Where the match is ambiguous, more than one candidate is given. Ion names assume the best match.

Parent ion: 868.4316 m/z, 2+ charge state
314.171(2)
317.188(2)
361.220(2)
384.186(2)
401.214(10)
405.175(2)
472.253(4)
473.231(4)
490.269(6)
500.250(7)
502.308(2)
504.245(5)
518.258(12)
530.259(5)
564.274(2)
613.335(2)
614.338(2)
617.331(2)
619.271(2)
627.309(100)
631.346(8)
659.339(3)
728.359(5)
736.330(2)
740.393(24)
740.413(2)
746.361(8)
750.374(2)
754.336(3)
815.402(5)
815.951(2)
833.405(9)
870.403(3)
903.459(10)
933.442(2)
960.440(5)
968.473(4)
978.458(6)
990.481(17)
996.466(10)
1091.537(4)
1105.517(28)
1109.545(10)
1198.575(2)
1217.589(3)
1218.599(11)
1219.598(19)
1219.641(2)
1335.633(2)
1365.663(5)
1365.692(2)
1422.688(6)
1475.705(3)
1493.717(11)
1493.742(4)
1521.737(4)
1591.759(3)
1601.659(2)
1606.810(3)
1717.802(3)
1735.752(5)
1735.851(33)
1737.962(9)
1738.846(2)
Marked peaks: b3 = 314.171; y3-NH3 = 384.186; y3 = 401.214; a5 = 490.269; b5-H2O = 500.250; b5 = 518.258; y4 = 530.259; b6-H2O = 613.335; y5 = 627.309; b6 = 631.346; b7-H2O = 728.359; y6 = 740.393; b7 = 746.361; b8-H2O = 815.402; b8 = 833.405; y7 = 903.459; a9 = 968.473; b9-H2O = 978.458; y8 = 990.481; b9 = 996.466; b10-H2O = 1091.537; y9 = 1105.517; b10 = 1109.545; y10 = 1218.599; b12 = 1335.633; y11 = 1365.663; y12 = 1422.688; y13-H2O = 1475.705; y13 = 1493.717; y14 = 1606.810; prec = 1735.851
Peptide call: ELAGFLDSYIPEPER (99%)
Molecular formula: C79H118N18O26
Precursor error: +1.3 ppm
Intensity explained: 76%
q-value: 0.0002
Peptide ends: one end was not made by the enzyme
Residues whose order the peaks leave open: P13-R15

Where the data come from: Species in the dataset: Saccharomyces cerevisiae and Escherichia coli str. K-12 substr. W3110. The study develops a workflow to enrich newly synthesised proteins labelled by BONCAT (azidohomoalanine) using click chemistry and streptavidin affinity capture for metaproteomics. It was tested on a mixture of AHA-labelled E. coli shifted from glucose to lactose and unlabelled yeast. It was then applied to a laboratory biogas reactor community shifted from glucose to ethanol. The sample: extract: newly synthesised protein eluate (amino acid-blocked streptavidin beads). Digestion was done with trypsin. The instrument in this experiment was Bruker Daltonics timsTOF series.